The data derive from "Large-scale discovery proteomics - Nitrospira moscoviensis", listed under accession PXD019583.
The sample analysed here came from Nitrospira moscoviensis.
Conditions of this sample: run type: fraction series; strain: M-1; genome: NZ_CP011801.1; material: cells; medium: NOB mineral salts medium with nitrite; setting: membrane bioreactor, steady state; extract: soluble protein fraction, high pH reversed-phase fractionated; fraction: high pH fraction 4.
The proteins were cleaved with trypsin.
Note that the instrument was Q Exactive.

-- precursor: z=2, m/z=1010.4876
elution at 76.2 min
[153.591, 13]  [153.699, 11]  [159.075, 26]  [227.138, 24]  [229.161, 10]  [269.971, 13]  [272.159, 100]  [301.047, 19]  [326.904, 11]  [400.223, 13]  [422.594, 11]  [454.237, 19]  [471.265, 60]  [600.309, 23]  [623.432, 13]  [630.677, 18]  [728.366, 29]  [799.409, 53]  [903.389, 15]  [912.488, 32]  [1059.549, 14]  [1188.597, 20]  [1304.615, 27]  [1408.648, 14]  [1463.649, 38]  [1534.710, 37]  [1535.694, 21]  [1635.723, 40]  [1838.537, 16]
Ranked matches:
1. SALITAC(cam)DEFLAQEPAGRA [almost certain, 99%]
Molecular formula: C86H138N24O30S
Calculated mass: 2018.9731 Da
Cleavages seen: 12 of 18
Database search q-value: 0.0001
Protein match: Uncharacterized protein (NITMOv2_3875, A0A0K2GI12)
Organism: Nitrospira moscoviensis
Residues whose order the peaks leave open: S1-A2, C7-D8, P15-A19
Peak assignments: [(159.075, "b2"), (272.159, "b3"), (454.237, "y5-17"), (471.265, "y5"), (600.309, "y6"), (728.366, "y7"), (799.409, "y8"), (912.488, "y9"), (1059.549, "y10"), (1188.597, "y11"), (1463.649, "y13"), (1534.710, "y14"), (1635.723, "y15")]